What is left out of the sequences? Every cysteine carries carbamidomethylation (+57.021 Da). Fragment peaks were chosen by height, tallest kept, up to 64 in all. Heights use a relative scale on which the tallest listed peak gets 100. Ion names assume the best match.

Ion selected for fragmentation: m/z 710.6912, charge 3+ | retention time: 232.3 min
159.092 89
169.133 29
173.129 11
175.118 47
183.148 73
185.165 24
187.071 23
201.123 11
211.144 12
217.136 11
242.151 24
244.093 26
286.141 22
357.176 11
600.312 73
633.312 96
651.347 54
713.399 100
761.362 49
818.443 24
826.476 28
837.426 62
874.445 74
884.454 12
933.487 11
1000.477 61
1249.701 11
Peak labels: y1 (175.12) | y5 (651.35) | y6 (837.43) | y7 (1000.48) | b2 (187.07) | b3 (286.14) | b4 (357.18) | int VAA (242.15) | immonium W (159.09)
Putative IDs:
  GEVAAVLVNNYYWYALER [high]
Monoisotopic mass: 2129.0582 Da
Precursor error: -3.0 ppm
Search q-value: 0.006
From protein: Iron ABC transporter, periplasmic iron-binding protein (PP_4881, Q88DE5)
Location: 215-232
Protein's organism: Pseudomonas putida
Neutral mass: 2129.052 Da

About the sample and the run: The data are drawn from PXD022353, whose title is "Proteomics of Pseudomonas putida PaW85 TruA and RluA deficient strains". organism=Pseudomonas putida KT2440. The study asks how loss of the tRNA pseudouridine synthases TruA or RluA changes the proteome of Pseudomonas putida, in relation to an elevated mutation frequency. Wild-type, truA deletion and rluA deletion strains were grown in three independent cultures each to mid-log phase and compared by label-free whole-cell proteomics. Experimental condition: strain: PaW85 (KT2440 isogenic); material: whole cells; genotype: wild type; medium: M9 glucose + casamino acids; time: mid-log phase. Proteins were proteolysed with trypsin. Acquisition instrument: LTQ Orbitrap XL.